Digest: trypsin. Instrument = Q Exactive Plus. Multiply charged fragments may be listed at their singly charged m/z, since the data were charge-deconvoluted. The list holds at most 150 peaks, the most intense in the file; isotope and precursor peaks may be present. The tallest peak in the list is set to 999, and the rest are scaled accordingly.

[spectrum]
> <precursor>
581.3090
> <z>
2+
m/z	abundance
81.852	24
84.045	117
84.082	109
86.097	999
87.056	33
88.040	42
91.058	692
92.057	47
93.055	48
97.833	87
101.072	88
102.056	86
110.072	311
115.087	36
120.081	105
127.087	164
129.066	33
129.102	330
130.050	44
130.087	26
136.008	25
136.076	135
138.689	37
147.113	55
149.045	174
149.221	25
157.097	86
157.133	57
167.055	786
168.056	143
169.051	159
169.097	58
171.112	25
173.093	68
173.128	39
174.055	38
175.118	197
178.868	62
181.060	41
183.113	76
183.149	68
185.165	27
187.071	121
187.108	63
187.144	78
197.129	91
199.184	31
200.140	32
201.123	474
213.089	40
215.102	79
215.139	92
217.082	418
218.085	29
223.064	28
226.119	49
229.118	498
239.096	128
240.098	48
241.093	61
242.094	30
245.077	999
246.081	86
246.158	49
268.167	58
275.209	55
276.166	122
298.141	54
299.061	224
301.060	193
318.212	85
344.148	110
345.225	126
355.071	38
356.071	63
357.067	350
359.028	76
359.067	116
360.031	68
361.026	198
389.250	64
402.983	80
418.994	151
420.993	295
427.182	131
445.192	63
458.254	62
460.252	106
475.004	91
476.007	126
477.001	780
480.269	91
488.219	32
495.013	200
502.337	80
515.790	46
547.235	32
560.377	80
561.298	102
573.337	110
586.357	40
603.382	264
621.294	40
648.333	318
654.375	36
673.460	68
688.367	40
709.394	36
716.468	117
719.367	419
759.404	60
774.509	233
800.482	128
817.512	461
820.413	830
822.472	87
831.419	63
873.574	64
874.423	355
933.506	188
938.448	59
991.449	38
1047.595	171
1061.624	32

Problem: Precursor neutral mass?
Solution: (m/z − 1.00728) × 2 = 1160.603 Da.

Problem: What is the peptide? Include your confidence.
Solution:
* DLLTASSEVAR (confidence 0.99)

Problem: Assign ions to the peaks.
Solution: immonium E-H2O at 84.05, immonium L/I at 86.10, a(1) at 88.04, immonium E at 102.06, y(1) at 175.12, a(2) at 201.12, b(2) at 229.12, y(2) at 246.16, y(3) at 345.23, y(9)-H2O++ at 458.25, y(5) at 561.30, y(6) at 648.33, y(7) at 719.37, y(8) at 820.41, y(9) at 933.51

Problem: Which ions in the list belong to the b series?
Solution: b2.

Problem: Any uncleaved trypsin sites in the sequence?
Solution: Count: 0.

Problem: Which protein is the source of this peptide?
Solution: Histidine ammonia-lyase (hutH, Q9HU85), residues 258 to 268.

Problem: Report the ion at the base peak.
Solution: That peak, m/z 86.097, is immonium L/I: the immonium ion of leucine or isoleucine.